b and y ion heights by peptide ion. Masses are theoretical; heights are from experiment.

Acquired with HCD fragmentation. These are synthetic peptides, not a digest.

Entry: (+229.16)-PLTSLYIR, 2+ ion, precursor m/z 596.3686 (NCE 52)
752.430 2 y6; 741.471 8 b5; 651.382 4 y5; 628.387 51 b4; 564.350 4 y4; 541.355 39 b3; 451.266 9 y3; 440.307 32 b2; 327.223 6 b1; 288.203 11 y2
175.119 100 y1

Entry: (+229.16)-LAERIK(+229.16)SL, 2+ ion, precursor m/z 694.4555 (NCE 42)
1045.657 38 y7; 974.620 13 y6; 845.577 23 y5; 812.519 21 b5; 699.435 36 b4; 689.476 36 y4; 628.908 30 b7^2+; 585.392 26 b6^2+; 576.392 61 y3; 543.334 55 b3
523.332 17 y7^2+; 423.292 22 y5^2+; 414.291 40 b2; 350.221 13 b4^2+; 343.254 100 b1

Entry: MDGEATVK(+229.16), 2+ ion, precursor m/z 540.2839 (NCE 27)
948.520 6 y7; 833.493 13 y6; 776.472 6 y5; 647.429 78 y4; 576.392 100 y3; 504.176 10 b5; 475.344 69 y2; 433.139 32 b4; 376.276 90 y1; 304.096 19 b3
247.075 23 b2

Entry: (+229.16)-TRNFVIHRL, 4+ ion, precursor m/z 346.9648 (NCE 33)
847.499 2 b5; 748.430 5 b4; 637.414 2 y5; 601.362 2 b3; 549.325 1 b7^2+; 538.346 27 y4; 487.319 2 b2; 480.795 3 b6^2+; 425.262 88 y3; 424.253 23 b5^2+
374.719 72 b4^2+; 319.211 1 y5^2+; 301.185 100 b3^2+; 288.203 20 y2; 269.677 3 y4^2+; 244.163 19 b2^2+; 213.135 13 y3^2+

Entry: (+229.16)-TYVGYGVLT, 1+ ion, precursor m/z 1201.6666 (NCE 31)
1082.608 32 b8; 969.524 73 b7; 870.456 100 b6; 813.434 47 b5; 650.371 68 b4; 593.350 75 b3; 494.281 84 b2; 331.218 34 b1; 233.150 1 y2

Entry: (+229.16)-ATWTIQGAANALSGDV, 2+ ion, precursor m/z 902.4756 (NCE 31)
1427.784 9 b12; 1314.700 32 b11; 1243.663 32 b10; 1129.620 45 b9; 1058.583 68 b8; 987.546 36 b7; 930.525 100 b6; 802.466 100 b5; 689.382 59 b4; 675.331 5 y7
588.334 27 b3; 561.288 5 y6; 490.251 18 y5; 402.255 18 b2; 377.167 27 y4; 301.207 9 b1; 290.135 9 y3; 233.113 18 y2; 118.086 5 y1

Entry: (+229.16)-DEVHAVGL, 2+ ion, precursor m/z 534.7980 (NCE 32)
781.404 4 b5; 710.367 7 b4; 573.308 20 b3; 474.240 5 b2; 469.251 11 b7^2+; 440.740 16 b6^2+; 391.206 83 b5^2+; 359.229 1 y4; 355.687 100 b4^2+; 345.197 1 b1
288.192 2 y3; 189.123 4 y2

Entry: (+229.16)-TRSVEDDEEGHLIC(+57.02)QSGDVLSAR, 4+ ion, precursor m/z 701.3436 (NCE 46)
1347.623 12 b10; 1290.601 6 b9; 1205.594 4 y11; 1161.558 6 b8; 1092.510 12 y10; 1032.516 12 b7; 932.480 5 y9; 917.489 9 b6; 804.421 17 y8; 802.462 4 b5
742.844 6 b11^2+; 717.389 10 y7; 674.315 94 b10^2+; 645.804 40 b9^2+; 581.283 45 b8^2+; 545.341 37 y5; 533.260 1 b12^3+; 516.762 100 b7^2+; 495.565 3 b11^3+; 487.319 4 b2
459.248 40 b6^2+; 446.272 9 y4; 401.735 7 b5^2+; 337.213 2 b4^2+; 333.188 8 y3; 331.218 3 b1; 287.679 3 b3^2+; 246.156 6 y2; 244.163 4 b2^2+; 175.119 40 y1

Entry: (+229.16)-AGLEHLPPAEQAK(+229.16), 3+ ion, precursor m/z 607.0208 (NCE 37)
969.557 18 y7; 872.504 25 y6; 850.498 16 b6; 775.451 13 y5; 737.414 52 b5; 704.414 12 y4; 600.355 63 b4; 575.371 14 y3; 485.282 100 y7^2+; 474.279 2 b7^2+
471.313 9 b3; 447.313 17 y2; 436.756 25 y6^2+; 425.753 4 b6^2+; 376.276 12 y1; 369.211 42 b5^2+; 358.229 3 b2; 301.207 2 b1